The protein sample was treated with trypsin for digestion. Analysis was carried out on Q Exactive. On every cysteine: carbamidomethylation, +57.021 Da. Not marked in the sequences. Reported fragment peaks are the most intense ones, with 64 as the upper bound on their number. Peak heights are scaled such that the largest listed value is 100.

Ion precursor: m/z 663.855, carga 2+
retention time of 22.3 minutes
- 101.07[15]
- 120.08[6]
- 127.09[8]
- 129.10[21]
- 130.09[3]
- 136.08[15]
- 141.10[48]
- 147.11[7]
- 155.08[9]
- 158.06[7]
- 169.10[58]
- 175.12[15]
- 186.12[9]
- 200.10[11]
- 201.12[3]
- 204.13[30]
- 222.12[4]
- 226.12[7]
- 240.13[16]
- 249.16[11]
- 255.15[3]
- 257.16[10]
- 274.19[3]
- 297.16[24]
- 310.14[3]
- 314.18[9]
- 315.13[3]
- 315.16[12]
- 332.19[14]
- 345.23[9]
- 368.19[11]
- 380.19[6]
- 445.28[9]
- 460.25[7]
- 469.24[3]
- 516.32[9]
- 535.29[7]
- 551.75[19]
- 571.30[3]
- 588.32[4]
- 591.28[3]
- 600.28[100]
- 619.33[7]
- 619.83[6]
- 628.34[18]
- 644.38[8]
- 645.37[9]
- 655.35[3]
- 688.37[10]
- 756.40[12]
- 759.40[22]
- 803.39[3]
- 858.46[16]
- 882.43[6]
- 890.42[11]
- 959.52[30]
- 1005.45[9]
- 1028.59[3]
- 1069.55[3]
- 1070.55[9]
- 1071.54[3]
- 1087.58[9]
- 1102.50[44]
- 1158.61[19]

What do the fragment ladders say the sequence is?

The neutral mass is 1325.695 Da for the 2+ precursor at m/z 663.855.

y series | from C-terminus | start H2O + H+ (19.018):
y1 147.11: +128.09 = K
y2 204.13: +57.02 = G
y3 332.19: +128.06 = Q
y4 445.28: +113.09 = L/I
y5 516.32: +71.04 = A
y6 644.38: +128.06 = Q
y7 759.40: +115.02 = D
y8 858.46: +99.06 = V
y9 959.52: +101.06 = T
y10 1087.58: +128.06 = Q
y11 1158.61: +71.03 = A
From the final y ion to the full peptide (MH+): 168.09 = a gap consistent with A + P

b-ion series, N-terminus onward, starting at 1.007 (a proton):
b2 169.10: +168.09 = a gap consistent with A + P
b3 240.13: +71.03 = A
b4 368.19: +128.06 = Q
b5 469.24: +101.05 = T
b? 882.43: +413.19 = a gap, left open

Result: [168.09]AQTVDQALQGK, incomplete where a mass is shown. Leu and Ile weigh the same, so both are written L.

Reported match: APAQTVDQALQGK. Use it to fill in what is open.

- AP: calculated 168.090, observed 168.09
Total: 1325.694 Da calculated, 1325.695 Da from the precursor.

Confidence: 0.99
Assigned peaks: 101.07 is Q immonium, 129.10 is y(1)-H2O, 130.09 is y(1)-NH3, 141.10 is a(2), 147.11 is y(1), 169.10 is b(2), 186.12 is y(2)-H2O, 200.10 is int(AQ), 201.12 is int(TV), 204.13 is y(2), 222.12 is b(3)-H2O, 240.13 is b(3), 297.16 is int(PAQ), 314.18 is y(3)-H2O, 315.13 is int(DQA), 315.16 is y(3)-NH3, 332.19 is y(3), 368.19 is b(4), 445.28 is y(4), 469.24 is b(5), 516.32 is y(5), 535.29 is y(10)-H2O++, 619.33 is y(12)-H2O++, 619.83 is y(12)-NH3++, 628.34 is y(12)++, 644.38 is y(6), 759.40 is y(7), 858.46 is y(8), 882.43 is b(9), 959.52 is y(9), 1070.55 is y(10)-NH3, 1087.58 is y(10), 1158.61 is y(11)